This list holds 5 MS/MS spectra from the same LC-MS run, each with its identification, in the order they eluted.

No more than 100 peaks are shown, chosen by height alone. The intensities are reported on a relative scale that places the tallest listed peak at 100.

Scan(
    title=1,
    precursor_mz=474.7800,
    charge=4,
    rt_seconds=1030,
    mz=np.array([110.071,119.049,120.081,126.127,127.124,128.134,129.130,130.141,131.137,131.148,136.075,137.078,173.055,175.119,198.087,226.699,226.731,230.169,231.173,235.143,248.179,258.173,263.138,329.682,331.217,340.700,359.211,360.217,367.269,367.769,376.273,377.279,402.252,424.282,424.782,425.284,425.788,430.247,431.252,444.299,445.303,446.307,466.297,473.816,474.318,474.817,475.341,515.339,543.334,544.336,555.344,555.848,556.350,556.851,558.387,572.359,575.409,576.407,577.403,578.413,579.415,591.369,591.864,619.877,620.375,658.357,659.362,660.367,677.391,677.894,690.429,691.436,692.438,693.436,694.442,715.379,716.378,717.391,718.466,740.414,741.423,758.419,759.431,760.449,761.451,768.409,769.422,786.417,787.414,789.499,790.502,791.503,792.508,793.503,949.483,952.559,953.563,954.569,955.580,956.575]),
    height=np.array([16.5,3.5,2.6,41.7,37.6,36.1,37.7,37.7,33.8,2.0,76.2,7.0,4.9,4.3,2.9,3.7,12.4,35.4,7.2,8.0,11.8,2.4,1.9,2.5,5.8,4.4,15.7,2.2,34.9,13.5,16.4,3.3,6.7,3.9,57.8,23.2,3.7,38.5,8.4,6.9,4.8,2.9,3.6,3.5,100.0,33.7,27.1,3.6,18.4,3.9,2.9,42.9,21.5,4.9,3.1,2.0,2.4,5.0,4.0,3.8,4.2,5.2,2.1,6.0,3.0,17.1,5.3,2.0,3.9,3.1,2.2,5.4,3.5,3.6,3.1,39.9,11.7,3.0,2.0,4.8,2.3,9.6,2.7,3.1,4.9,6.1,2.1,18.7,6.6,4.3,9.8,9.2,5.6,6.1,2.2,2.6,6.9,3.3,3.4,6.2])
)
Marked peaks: reporter ion at 126.127, reporter ion at 127.124, reporter ion at 128.134, reporter ion at 129.130, reporter ion at 130.141, reporter ion at 131.137, reporter ion at 131.148, imm(Y) at 136.075, imm(Y) isotope at 137.078, int. DG at 173.055, intact tag at 230.169, intact tag isotope at 231.173, int. YV-CO at 235.143, int. YV at 263.138, a1+ at 331.217, b1+ at 359.211, b1+ isotope at 360.217, y2++ at 367.269, y2++ isotope at 367.769, y1+ at 376.273, y1+ isotope at 377.279, a2+ at 402.252, y3++ at 424.782, y3++ isotope at 425.284, y3++ 2nd isotope at 425.788, b2+ at 430.247, b2+ isotope at 431.252, a3+ at 515.339, b3+ at 543.334, b3+ isotope at 544.336, y5++ at 555.848, y5++ isotope at 556.350, y5++ 2nd isotope at 556.851, int. VDK[+229.1629] at 572.359, y6++ at 591.369, y6++ isotope at 591.864, y7++ at 619.877, y7++ isotope at 620.375, b4+ at 658.357, b4+ isotope at 659.362, b4+ 2nd isotope at 660.367, y8++ at 677.391, y8++ isotope at 677.894, b5+ at 715.379, b5+ isotope at 716.378, b5+ 2nd isotope at 717.391, a6+ at 758.419, a6+ isotope at 759.431, y10-H2O++ at 760.449, b6-H2O+ at 768.409, b6-H2O+ isotope at 769.422, b6+ at 786.417, b6+ isotope at 787.414, b7+ at 949.483
First choice: [+229.1629]-EAIDGAYVDK[+229.1629]K[+229.1629]
Confidence: 99%
Chemical formula: C77[13C]12H145N16[15N]3O25; Precursor neutral mass: 1895.091 Da

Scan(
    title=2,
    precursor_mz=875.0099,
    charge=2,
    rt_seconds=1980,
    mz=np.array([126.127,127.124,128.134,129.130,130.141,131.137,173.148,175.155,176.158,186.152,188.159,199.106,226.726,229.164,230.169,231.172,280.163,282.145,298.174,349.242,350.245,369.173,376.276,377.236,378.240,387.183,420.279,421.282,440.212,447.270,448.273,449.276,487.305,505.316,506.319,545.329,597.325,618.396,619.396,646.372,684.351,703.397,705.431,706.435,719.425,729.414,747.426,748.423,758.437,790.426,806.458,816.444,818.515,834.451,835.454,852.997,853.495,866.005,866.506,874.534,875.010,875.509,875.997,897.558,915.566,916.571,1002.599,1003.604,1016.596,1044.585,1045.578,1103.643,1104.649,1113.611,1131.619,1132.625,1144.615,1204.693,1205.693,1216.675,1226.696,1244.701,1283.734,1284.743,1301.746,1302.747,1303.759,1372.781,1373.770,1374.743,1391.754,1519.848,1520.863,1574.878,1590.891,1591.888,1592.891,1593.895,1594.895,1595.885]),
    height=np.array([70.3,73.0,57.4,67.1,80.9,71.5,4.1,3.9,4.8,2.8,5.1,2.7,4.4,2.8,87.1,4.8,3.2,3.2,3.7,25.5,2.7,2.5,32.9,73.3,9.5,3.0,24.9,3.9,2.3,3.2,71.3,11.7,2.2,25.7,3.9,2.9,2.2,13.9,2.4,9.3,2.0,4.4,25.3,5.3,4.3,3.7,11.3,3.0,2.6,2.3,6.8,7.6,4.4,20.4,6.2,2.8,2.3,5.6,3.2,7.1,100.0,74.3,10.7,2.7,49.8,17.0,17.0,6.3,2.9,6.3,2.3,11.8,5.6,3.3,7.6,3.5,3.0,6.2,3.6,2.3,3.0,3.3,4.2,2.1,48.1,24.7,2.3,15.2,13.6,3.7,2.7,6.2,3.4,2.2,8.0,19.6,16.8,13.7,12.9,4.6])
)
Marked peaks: reporter ion at 126.127, reporter ion at 127.124, reporter ion at 128.134, reporter ion at 129.130, reporter ion at 130.141, reporter ion at 131.137, int. PT at 199.106, intact tag at 230.169, intact tag isotope at 231.172, int. SPL-H2O at 280.163, int. SPL at 298.174, a1+ at 349.242, a1+ isotope at 350.245, y1+ at 376.276, b1+ at 377.236, b1+ isotope at 378.240, int. PTTS at 387.183, a2+ at 420.279, a2+ isotope at 421.282, b2+ at 448.273, b2+ isotope at 449.276, y2-H2O+ at 487.305, y2+ at 505.316, y2+ isotope at 506.319, b3+ at 545.329, int. PTTSPL at 597.325, y3+ at 618.396, y3+ isotope at 619.396, b4+ at 646.372, y4+ at 705.431, y4+ isotope at 706.435, a5+ at 719.425, b5-H2O+ at 729.414, b5+ at 747.426, b5+ isotope at 748.423, a6+ at 806.458, b6-H2O+ at 816.444, y5+ at 818.515, b6+ at 834.451, b6+ isotope at 835.454, parent-H2O++ at 866.005, parent-H2O++ isotope at 866.506, parent++ at 875.010, parent++ isotope at 875.509, parent++ 2nd isotope at 875.997, y6-H2O+ at 897.558, y6+ at 915.566, y6+ isotope at 916.571, y7+ at 1002.599, y7+ isotope at 1003.604, a8+ at 1016.596, b8+ at 1044.585, b8+ isotope at 1045.578, y8+ at 1103.643, y8+ isotope at 1104.649, b9-H2O+ at 1113.611, b9+ at 1131.619, b9+ isotope at 1132.625, y9+ at 1204.693, y9+ isotope at 1205.693, b10-H2O+ at 1226.696, b10+ at 1244.701, y10-H2O+ at 1283.734, y10-H2O+ isotope at 1284.743, y10+ at 1301.746, y10+ isotope at 1302.747, y10+ 2nd isotope at 1303.759, y11+ at 1372.781, y11+ isotope at 1373.770
First choice: [+229.1629]-FAPTTSPLSIEK[+229.1629]
Confidence: 99%
Chemical formula: C75[13C]8H135N15[15N]2O23; Precursor neutral mass: 1748.005 Da

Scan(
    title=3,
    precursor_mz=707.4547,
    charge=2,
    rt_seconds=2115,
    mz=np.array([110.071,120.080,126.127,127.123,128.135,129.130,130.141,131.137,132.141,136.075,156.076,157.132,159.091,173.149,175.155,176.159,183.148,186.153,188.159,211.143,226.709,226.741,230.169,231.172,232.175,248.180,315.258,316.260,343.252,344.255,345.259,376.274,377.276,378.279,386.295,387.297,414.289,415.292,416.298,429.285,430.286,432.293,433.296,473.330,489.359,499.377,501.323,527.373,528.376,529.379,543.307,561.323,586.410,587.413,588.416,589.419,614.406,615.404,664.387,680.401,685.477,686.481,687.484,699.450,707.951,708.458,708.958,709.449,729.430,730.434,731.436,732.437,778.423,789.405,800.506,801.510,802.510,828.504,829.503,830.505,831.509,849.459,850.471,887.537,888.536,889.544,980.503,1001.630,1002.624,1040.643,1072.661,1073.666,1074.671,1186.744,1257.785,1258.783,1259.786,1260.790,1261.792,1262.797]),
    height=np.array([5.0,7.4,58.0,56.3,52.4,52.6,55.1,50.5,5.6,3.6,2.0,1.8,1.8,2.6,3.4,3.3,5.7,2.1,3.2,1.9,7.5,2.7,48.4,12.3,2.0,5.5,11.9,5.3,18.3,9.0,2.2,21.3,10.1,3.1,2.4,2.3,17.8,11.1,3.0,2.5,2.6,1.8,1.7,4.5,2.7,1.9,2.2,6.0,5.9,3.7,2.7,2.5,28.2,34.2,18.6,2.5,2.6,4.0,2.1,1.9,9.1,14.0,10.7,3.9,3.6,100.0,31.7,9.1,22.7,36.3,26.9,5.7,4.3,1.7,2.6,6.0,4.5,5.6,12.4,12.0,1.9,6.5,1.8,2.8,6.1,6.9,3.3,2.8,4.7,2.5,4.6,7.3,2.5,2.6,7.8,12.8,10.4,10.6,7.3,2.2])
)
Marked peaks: reporter ion at 126.127, reporter ion at 127.123, reporter ion at 128.135, reporter ion at 129.130, reporter ion at 130.141, reporter ion at 131.137, reporter ion isotope at 132.141, intact tag at 230.169, intact tag isotope at 231.172, intact tag 2nd isotope at 232.175, a1+ at 315.258, a1+ isotope at 316.260, b1+ at 343.252, b1+ isotope at 344.255, b1+ 2nd isotope at 345.259, y1+ at 376.274, y1+ isotope at 377.276, y1+ 2nd isotope at 378.279, a2+ at 386.295, b2+ at 414.289, y2+ at 489.359, a3+ at 499.377, b3+ at 527.373, y3+ at 586.410, b4+ at 614.406, y4+ at 685.477, b5+ at 729.430, y5+ at 800.506, b6+ at 828.504, y6+ at 887.537
First choice: [+229.1629]-LALSDVPLK[+229.1629]
Confidence: 99%
Chemical formula: C60[13C]8H118N12[15N]2O17; Precursor neutral mass: 1412.895 Da

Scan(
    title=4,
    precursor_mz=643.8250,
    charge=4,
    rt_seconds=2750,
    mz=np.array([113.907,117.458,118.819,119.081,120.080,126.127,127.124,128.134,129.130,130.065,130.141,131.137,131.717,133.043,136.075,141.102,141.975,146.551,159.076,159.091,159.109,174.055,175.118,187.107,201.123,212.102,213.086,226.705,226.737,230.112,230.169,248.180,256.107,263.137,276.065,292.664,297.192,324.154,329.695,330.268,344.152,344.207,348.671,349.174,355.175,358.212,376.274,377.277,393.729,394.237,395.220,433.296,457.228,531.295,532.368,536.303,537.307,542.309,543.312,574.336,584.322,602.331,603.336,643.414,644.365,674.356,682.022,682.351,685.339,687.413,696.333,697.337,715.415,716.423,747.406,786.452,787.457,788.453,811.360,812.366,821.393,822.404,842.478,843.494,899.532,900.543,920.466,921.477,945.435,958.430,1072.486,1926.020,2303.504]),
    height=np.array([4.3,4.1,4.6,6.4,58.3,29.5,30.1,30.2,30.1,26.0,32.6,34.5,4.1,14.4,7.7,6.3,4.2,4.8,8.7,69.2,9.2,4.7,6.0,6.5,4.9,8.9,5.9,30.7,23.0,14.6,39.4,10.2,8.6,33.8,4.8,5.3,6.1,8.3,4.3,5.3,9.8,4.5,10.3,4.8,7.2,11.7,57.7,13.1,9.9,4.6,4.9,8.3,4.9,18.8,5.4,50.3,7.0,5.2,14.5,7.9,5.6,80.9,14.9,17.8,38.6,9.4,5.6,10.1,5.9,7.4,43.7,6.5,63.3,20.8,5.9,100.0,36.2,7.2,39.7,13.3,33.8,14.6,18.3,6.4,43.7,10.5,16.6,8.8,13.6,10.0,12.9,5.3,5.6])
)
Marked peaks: imm(F) at 120.080, reporter ion at 126.127, reporter ion at 127.124, reporter ion at 128.134, reporter ion at 129.130, reporter ion at 130.141, reporter ion at 131.137, imm(C(cam)) at 133.043, imm(W) at 159.091, int. SV-CO at 159.109, int. SV at 187.107, int. VT at 201.123, int. TQ-H2O at 212.102, int. TQ at 230.112, intact tag at 230.169, int. DC[+57.0215] at 276.065, int. TQN at 344.152, y3++ at 348.671, y3++ isotope at 349.174, y1+ at 376.274, y1+ isotope at 377.277, b3+ at 531.295, y2+ at 536.303, y2+ isotope at 537.307, a4+ at 574.336, b4-H2O+ at 584.322, b4+ at 602.331, b4+ isotope at 603.336, a5+ at 687.413, y3+ at 696.333, y3+ isotope at 697.337, b5+ at 715.415, b5+ isotope at 716.423, b6+ at 786.452, b6+ isotope at 787.457, b6+ 2nd isotope at 788.453, y4+ at 811.360, y4+ isotope at 812.366, b7+ at 899.532, b7+ isotope at 900.543, y5+ at 958.430
First choice: [+229.1629]-EATAIAIWSVTQNFDC[+57.0215]C[+57.0215]K[+229.1629]
Confidence: 99%
Chemical formula: C107[13C]8H180N26[15N]2O34S2; Precursor neutral mass: 2571.271 Da

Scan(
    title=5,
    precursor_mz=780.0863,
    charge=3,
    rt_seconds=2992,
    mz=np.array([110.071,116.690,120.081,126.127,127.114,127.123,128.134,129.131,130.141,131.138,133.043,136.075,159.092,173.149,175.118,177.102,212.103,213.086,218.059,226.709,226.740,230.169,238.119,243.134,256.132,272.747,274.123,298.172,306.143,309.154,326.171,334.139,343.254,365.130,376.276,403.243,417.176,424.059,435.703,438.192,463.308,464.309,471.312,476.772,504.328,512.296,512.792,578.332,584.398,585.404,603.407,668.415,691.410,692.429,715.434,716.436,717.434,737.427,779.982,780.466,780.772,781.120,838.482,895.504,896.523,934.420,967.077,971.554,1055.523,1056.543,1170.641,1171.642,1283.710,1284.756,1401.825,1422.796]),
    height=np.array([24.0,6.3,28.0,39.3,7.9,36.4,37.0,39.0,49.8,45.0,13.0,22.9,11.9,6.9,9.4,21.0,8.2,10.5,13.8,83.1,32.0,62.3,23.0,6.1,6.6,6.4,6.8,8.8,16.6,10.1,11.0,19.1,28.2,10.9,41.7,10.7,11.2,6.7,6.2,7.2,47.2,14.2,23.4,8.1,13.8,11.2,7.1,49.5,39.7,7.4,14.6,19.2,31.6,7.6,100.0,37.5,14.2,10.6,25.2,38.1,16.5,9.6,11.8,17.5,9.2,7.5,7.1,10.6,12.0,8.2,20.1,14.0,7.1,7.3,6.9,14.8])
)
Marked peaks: imm(F) at 120.081, reporter ion at 126.127, reporter ion at 127.123, reporter ion at 128.134, reporter ion at 129.131, reporter ion at 130.141, reporter ion at 131.138, imm(C(cam)) at 133.043, int. C[+57.0215]G at 218.059, intact tag at 230.169, int. PGT-H2O at 238.119, int. EL at 243.134, int. PGT at 256.132, int. LC[+57.0215] at 274.123, b1+ at 343.254, int. C[+57.0215]GF at 365.130, y1+ at 376.276, y2+ at 463.308, y2+ isotope at 464.309, b2+ at 471.312, y3+ at 578.332, b3+ at 584.398, b3+ isotope at 585.404, y4+ at 691.410, b4+ at 715.434, b4+ isotope at 716.436, b4+ 2nd isotope at 717.434, y5+ at 838.482, y6+ at 895.504, y7+ at 1055.523, y7+ isotope at 1056.543, b9+ at 1170.641, b9+ isotope at 1171.642, b10+ at 1283.710
First choice: [+229.1629]-LQIMPGTAELC[+57.0215]GFLDSK[+229.1629]
Confidence: 99%
Chemical formula: C98[13C]8H174N22[15N]2O30S2; Precursor neutral mass: 2337.237 Da

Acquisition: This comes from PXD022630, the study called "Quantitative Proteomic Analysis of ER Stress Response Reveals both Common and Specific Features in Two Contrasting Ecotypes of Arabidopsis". The sample originates from Arabidopsis thaliana. Digestion: trypsin. Data were collected with HCD fragmentation on Q Exactive.